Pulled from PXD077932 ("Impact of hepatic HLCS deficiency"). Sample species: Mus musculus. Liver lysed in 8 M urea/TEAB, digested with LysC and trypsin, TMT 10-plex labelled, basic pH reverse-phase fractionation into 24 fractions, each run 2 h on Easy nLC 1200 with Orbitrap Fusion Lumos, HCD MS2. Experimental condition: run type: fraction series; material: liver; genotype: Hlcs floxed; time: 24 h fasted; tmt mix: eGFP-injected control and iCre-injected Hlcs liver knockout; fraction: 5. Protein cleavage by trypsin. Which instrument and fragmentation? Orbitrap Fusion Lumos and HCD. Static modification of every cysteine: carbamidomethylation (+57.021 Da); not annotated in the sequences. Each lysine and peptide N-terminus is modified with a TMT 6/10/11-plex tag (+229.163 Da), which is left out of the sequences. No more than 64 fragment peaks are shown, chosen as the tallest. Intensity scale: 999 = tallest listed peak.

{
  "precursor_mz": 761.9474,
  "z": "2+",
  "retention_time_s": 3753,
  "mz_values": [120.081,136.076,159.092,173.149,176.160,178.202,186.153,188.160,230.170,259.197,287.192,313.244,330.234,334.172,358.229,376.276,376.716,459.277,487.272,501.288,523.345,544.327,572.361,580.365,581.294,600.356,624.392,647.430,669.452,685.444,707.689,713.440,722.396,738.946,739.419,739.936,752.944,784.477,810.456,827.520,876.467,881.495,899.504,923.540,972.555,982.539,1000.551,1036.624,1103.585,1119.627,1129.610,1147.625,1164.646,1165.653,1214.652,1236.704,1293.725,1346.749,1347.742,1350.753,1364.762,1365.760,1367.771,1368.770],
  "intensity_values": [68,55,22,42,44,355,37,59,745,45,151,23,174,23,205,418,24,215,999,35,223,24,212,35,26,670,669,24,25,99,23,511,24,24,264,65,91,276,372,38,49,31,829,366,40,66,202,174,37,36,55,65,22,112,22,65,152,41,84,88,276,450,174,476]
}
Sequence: GAEILADTFK (prob. 0.99)
Modifications: only the fixed ones | Precursor mass error: -0.4 ppm | Explained intensity: 74% | Bond coverage: 9 of 9 | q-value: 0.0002 | Protein: N(G),N(G)-dimethylarginine dimethylaminohydrolase 1 (Ddah1, Q9CWS0) | Position in protein: 150-159 | Measured neutral mass: 1521.880 Da | Stretches of unproven order: none
Assignments: 120.081 imm(F) | 230.170 cleaved tag | 259.197 a1 | 287.192 b1 | 330.234 a2 | 358.229 b2 | 376.276 y1 | 459.277 a3 | 487.272 b3 | 523.345 y2 | 572.361 a4 | 600.356 b4 | 624.392 y3 | 685.444 a5 | 713.440 b5 | 722.396 y4-NH3 | 739.419 y4 | 752.944 precursor-H2O^2 | 784.477 b6 | 810.456 y5 | 881.495 b7-H2O | 899.504 b7 | 923.540 y6 | 972.555 a8 | 982.539 b8-H2O | 1000.551 b8 | 1036.624 y7 | 1119.627 a9 | 1129.610 b9-H2O | 1147.625 b9 | 1236.704 y9